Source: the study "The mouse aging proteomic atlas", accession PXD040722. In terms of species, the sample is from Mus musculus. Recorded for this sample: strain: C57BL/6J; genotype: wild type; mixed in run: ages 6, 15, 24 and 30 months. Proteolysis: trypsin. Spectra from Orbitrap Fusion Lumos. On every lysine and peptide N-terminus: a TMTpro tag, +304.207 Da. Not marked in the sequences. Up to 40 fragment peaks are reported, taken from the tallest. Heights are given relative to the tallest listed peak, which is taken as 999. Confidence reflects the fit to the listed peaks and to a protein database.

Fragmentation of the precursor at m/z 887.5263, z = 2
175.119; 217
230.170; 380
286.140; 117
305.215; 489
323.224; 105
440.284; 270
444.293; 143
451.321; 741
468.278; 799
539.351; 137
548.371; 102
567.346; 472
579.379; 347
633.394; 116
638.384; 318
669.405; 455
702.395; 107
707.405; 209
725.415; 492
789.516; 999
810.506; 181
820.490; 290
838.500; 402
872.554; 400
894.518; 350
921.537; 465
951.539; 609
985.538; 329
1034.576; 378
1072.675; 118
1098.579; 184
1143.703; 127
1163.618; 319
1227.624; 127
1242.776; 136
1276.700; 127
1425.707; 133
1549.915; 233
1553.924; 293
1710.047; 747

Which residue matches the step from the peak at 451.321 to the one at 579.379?
gap=128.058; residue=glutamine (Q); residue mass=128.059

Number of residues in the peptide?
A total of 10 residues.

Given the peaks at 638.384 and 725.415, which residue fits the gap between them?
For a gap of 87.031, the match is serine (S), with residue mass 87.032.

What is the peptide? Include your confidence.
YVASLM[+15.9949]PLQK - very strong, 99%

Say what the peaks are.
305.215 (whole tag), 440.284 (a1), 451.321 (y1), 468.278 (b1), 539.351 (a2), 567.346 (b2), 579.379 (y2), 638.384 (b3), 707.405 (b4-H2O), 725.415 (b4), 789.516 (y4), 810.506 (a5), 820.490 (b5-H2O), 838.500 (b5), 872.554 (y5-CH4SO), 921.537 (b6-CH4SO), 985.538 (b6), 1072.675 (y7-CH4SO), 1143.703 (y8-CH4SO), 1242.776 (y9-CH4SO)

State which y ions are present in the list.
y1, y2 and y4.